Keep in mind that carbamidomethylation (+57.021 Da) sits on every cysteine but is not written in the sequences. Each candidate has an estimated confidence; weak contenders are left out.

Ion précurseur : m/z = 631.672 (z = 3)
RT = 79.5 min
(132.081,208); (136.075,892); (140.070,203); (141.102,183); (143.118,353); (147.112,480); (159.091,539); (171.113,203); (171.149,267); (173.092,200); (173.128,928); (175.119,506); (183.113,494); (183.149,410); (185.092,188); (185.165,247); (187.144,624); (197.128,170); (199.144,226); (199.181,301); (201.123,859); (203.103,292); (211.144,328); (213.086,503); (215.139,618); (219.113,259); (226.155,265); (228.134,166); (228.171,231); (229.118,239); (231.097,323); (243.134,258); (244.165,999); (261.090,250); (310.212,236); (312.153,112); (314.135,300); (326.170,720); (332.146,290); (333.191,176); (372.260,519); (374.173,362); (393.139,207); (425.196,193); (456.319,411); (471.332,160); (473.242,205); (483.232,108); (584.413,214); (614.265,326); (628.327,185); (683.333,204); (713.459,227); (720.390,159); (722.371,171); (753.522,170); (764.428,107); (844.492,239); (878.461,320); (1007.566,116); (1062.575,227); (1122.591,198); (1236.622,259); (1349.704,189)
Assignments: 244.165 y_2, 173.128 a_2, 136.075 Y immonium, 201.123 b_2, 372.260 y_3, 183.113 b_2-H2O, 147.112 y_1, 374.173 internal-MEL, 226.155 y_2-H2O, 1236.622 y_10, 844.492 y_7, 713.459 y_6, 584.413 y_5, 393.139 internal-NDY, 473.242 internal-MELV, 1122.591 y_9, 1349.704 y_11, 471.332 y_4, 1007.566 y_8, 312.153 b_3-H2O
Peptide: ISETLLNDYMELVKPK
Estimated confidence: secure
Alternatives: none close
PTMs: none | Elemental formula: C85H141N19O27S | Intensity explained: 39% | Bond coverage: 12 of 15 | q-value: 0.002 | Observed mass: 1891.994 Da | Cleavage: one end was not made by the enzyme | Order taken from the database: I1-S2, E3-L5

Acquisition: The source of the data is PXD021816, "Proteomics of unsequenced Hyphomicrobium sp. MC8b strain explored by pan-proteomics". Organism: Hyphomicrobium sp. MC8b. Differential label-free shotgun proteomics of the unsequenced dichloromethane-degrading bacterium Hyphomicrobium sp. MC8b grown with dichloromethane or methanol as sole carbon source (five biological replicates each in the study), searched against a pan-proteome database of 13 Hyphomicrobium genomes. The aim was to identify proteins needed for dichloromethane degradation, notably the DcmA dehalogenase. Experimental condition: strain: MC8b; material: cells; medium: mineral minimal medium; time: exponential phase; genome: PRJEB40967. Enzyme used for proteolysis: trypsin. The experiment used Q Exactive HF as its mass spectrometer.